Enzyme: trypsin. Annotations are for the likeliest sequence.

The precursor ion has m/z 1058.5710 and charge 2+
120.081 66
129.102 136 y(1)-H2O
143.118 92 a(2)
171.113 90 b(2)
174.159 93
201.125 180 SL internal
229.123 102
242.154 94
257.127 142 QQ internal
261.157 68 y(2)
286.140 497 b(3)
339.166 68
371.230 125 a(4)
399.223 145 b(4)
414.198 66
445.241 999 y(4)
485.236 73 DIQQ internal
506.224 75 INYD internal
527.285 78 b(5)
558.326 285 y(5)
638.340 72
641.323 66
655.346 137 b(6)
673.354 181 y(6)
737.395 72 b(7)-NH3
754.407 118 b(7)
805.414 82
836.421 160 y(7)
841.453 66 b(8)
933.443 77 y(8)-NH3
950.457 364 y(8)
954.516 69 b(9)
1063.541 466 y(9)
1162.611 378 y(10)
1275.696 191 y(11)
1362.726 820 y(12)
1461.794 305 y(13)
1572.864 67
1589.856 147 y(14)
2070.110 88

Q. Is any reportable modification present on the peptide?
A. No, none.

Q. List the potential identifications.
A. GIDIQQVSLVINYDLPSNK (99%)

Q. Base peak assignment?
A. At m/z 445.241 the ion is y(4), which denotes the last 4 residues (PSNK), charge 1+.